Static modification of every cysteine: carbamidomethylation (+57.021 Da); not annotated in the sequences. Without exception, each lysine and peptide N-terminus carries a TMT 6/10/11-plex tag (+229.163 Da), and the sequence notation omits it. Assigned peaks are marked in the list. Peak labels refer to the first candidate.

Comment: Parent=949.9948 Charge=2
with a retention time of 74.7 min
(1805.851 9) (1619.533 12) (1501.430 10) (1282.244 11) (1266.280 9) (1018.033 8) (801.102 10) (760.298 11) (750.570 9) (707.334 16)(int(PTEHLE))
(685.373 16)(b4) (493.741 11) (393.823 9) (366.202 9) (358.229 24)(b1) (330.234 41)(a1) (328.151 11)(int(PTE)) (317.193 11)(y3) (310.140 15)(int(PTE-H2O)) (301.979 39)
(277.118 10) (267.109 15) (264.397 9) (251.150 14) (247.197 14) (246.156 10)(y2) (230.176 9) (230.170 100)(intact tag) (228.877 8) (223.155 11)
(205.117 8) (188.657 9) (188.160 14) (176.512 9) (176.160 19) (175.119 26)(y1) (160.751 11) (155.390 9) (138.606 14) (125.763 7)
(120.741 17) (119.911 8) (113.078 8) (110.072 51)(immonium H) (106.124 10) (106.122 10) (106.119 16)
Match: QPTEHLEIFEEAAR [very likely, 90%]
Elemental formula: C81[13C]4H132N21[15N]O27
Calculated monoisotopic mass: 1897.9737 Da
Matched intensity: 43%
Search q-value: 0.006
Organism: Drosophila melanogaster
Precursor neutral mass: 1897.975 Da
Order taken from the database: P2-E4, H5-E11

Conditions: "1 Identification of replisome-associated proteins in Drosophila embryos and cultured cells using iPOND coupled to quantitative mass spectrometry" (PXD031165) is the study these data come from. The sample was prepared from Drosophila melanogaster. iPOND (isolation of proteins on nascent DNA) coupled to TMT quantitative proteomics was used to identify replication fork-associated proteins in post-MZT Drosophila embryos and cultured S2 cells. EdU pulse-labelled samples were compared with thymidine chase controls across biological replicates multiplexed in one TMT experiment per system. The sample: material: whole embryos; time: 3-5 h after egg laying (post-MZT); extract: iPOND streptavidin pull-down of EdU-labelled nascent chromatin; multiplexed conditions: EdU pulse and thymidine chase replicates. The protease here was trypsin. The spectra were recorded with HCD fragmentation.